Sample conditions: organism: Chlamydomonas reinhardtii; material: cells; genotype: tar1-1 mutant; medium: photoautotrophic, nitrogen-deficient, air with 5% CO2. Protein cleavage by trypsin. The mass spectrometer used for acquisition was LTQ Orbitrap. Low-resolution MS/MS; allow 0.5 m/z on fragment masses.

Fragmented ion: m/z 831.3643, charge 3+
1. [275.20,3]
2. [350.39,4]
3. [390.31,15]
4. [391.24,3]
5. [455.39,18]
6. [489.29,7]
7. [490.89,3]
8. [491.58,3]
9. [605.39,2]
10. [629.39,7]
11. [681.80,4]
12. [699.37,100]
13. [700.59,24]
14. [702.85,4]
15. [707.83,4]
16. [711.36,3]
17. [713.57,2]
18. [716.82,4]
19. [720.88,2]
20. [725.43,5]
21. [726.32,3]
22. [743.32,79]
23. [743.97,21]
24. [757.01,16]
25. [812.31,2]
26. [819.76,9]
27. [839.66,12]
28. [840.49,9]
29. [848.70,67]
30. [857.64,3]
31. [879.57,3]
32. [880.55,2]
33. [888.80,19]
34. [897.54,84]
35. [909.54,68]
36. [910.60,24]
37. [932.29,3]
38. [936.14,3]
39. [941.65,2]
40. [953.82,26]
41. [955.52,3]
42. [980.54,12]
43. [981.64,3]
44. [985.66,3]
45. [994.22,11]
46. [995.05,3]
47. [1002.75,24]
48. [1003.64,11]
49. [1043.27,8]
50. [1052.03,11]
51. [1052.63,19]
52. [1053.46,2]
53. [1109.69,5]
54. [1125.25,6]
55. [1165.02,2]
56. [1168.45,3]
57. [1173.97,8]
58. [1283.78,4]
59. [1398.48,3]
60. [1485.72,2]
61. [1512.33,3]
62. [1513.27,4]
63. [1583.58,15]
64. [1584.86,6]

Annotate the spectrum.
275.20 y2
390.31 y3
489.29 y4
699.37 y6
350.39 y6²⁺
909.54 y8
455.39 y8²⁺
980.54 y9
490.89 y9²⁺
605.39 y11²⁺
629.39 b5
1398.48 b12
757.01 b13²⁺
1583.58 b14
897.54 b16²⁺
1052.03 b19²⁺
1109.69 b20²⁺
819.76 y15-H3PO4²⁺
707.83 b13-H3PO4²⁺
1485.72 b14-H3PO4
743.32 b14-H3PO4²⁺
848.70 b16-H3PO4²⁺
953.82 b18-H3PO4²⁺
888.80 b16-NH3²⁺ or b16-H2O²⁺
1002.75 b18²⁺ or b19-H3PO4²⁺
391.24 y3 M+1
910.60 y8 M+1
981.64 y9 M+1

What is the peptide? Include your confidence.
RVEEDAGS[+79.9663]DEDDNAPLPLVDQK
Confidence: 99%